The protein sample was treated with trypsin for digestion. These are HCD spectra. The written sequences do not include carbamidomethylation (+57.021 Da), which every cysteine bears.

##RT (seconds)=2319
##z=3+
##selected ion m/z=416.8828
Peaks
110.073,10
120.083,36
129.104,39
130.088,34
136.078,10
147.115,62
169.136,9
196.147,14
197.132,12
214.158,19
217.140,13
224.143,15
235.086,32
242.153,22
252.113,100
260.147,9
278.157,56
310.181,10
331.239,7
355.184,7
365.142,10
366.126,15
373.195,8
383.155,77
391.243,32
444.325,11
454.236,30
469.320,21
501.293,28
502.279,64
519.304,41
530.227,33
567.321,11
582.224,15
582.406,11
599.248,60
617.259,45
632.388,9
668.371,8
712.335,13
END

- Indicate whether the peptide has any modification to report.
  The answer is no.

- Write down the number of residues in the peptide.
  10 residues long.

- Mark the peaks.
  252.11: b2, 383.16: b3, 502.28: y4-NH3, 147.12: y1, 599.25: b5-H2O, 278.16: y2, 617.26: b5, 519.30: y4, 129.10: y1-H2O, 120.08: imm(F), 130.09: y1-NH3, 530.23: b4, 235.09: b2-NH3, 391.24: y3, 501.29: y4-H2O, 242.15: int. IQ, 214.16: int. IQ-CO, 366.13: b3-NH3, 712.34: b6-H2O, 365.14: b3-H2O, 110.07: imm(H), 260.15: y2-H2O, 632.39: y5, 373.20: int. QIM

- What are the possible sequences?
  - NHMFSIQIMK, 99%

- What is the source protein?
  Ral GTPase-activating protein subunit alpha-1 (RALGAPA1, Q6GYQ0), residues 1938 to 1947.

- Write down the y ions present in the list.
  y1, y2, y3, y4 and y5.

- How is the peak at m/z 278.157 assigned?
  mz=278.157; ion=y2; description=the last 2 residues (MK), charge 1+